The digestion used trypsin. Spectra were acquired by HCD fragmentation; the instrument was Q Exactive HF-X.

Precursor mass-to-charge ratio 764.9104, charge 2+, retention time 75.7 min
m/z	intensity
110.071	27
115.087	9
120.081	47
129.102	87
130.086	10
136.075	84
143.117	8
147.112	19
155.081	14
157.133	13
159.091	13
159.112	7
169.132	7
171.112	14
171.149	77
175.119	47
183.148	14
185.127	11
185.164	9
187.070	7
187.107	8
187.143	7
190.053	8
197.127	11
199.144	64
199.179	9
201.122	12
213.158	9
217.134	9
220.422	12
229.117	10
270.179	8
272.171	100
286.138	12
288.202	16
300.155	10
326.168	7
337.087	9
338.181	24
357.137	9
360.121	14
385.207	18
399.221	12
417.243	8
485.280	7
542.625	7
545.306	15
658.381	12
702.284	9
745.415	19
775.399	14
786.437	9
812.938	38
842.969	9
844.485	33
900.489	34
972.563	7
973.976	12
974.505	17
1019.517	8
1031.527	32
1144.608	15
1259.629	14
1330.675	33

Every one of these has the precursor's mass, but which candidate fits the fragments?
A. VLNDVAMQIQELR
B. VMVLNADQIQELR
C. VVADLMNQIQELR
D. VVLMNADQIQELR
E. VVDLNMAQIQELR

C fits best.

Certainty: firm, 99%
Assigned peaks: 171.149 a2, 199.144 b2, 175.119 y1, 900.489 y7, 1330.675 y11, 1031.527 y8, 385.207 b4, 288.202 y2, 1144.608 y9, 545.306 y4, 1259.629 y10, 399.221 int(VADL), 658.381 y5, 286.138 int(VAD), 300.155 int(ADL), 786.437 y6, 417.243 y3, 270.179 b3